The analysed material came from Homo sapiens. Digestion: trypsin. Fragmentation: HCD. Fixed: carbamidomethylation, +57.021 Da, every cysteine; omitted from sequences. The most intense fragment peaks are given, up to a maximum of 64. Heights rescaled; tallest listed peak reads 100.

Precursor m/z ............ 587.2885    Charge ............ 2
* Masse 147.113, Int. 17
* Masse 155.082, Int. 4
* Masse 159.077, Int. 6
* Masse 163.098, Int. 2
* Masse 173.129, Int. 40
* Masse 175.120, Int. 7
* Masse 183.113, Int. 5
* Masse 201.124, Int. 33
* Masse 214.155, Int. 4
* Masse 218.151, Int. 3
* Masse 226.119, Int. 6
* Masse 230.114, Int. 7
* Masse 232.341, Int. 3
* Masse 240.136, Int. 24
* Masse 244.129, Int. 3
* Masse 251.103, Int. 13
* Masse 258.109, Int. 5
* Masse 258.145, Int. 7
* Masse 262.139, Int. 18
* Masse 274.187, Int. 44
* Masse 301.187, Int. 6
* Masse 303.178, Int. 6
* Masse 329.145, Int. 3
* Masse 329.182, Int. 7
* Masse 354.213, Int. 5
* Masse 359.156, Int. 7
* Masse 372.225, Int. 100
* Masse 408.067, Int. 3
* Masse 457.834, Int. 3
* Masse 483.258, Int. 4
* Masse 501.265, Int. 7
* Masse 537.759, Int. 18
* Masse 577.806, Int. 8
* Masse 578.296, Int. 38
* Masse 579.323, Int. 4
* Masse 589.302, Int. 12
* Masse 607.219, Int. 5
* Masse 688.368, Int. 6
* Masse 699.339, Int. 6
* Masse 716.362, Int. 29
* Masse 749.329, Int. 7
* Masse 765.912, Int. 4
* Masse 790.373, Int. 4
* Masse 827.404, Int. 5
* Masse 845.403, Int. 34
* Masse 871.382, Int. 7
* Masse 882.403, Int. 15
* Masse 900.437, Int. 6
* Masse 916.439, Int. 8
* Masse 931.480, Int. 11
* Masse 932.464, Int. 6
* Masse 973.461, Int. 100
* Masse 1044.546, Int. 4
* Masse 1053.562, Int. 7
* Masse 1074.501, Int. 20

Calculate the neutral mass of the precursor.
1172.562 Da, i.e. (m/z − 1.00728) × 2.

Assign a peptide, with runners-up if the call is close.
VTGAEQSEPGAK (0.99)

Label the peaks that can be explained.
{"147.11": "y1+", "218.15": "y2+", "372.23": "y4+", "501.27": "y5+", "716.36": "y7+", "845.40": "y8+", "916.44": "y9+", "973.46": "y10+", "1074.50": "y11+", "537.76": "y11++", "201.12": "b2+", "258.15": "b3+", "329.18": "b4+", "354.21": "y4-H2O+", "483.26": "y5-H2O+", "699.34": "y7-NH3+", "183.11": "b2-H2O+", "240.14": "b3-H2O+", "173.13": "a2+", "301.19": "a4+", "155.08": "int(PG)", "159.08": "int(TG)", "226.12": "int(PGA)", "230.11": "int(TGA)", "258.11": "int(EQ)", "329.15": "int(AEQ)", "359.16": "int(TGAE)"}

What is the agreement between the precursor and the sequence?
The calculated m/z is 587.2909, so the error is -4.2 ppm.

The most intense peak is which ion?
Peak m/z 973.461 -> y10+: the last 10 residues (GAEQSEPGAK), charge 1+.

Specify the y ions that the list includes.
y1, y2, y4, y5, y7, y8, y9, y10 and y11.

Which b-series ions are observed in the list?
b2, b3 and b4.